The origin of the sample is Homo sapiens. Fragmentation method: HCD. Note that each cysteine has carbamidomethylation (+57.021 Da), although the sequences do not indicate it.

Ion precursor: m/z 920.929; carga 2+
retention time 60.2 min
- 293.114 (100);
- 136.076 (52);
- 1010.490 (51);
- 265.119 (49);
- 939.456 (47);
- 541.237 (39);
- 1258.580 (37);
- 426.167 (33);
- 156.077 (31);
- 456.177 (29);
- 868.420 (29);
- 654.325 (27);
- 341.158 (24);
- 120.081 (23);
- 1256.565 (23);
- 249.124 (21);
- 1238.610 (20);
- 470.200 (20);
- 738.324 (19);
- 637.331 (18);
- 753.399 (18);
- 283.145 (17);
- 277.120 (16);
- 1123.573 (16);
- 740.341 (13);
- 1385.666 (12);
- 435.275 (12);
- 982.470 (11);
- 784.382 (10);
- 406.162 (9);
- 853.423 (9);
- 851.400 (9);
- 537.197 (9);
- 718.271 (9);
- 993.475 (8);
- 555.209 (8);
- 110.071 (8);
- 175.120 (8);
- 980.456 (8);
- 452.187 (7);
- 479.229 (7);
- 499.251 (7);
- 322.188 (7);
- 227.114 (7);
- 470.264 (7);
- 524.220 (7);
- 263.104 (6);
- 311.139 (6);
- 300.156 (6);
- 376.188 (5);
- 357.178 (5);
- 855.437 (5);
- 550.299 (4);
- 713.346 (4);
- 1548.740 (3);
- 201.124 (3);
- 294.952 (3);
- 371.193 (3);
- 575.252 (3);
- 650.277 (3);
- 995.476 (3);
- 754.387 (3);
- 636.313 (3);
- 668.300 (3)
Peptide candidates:
- YEYFDLAADVLAENAH (prob. 99%)
PTMs: none
Share of listed intensity explained: 71%
Backbone bonds with an ion: 14 of 15
Residues the ladder does not order: Y1-E2
Peak identities: 110.071 = imm(H), 120.081 = imm(F), 136.076 = imm(Y), 156.077 = y1, 227.114 = y2, 263.104 = int(FD), 265.119 = a2, 283.145 = int(YF-CO), 293.114 = b2, 300.156 = int(DLA), 311.139 = int(YF), 341.158 = y3, 357.178 = int(AADV), 371.193 = int(DLAA), 376.188 = int(FDL), 426.167 = int(YFD), 452.187 = y4-H2O, 456.177 = b3, 470.200 = y4, 541.237 = y5, 555.209 = int(EYFD), 636.313 = y6-H2O, 654.325 = y6, 718.271 = b5, 753.399 = y7, 851.400 = y8-NH3, 868.420 = y8, 939.456 = y9, 993.475 = y10-NH3, 1010.490 = y10, 1123.573 = y11, 1238.610 = y12, 1385.666 = y13, 1548.740 = y14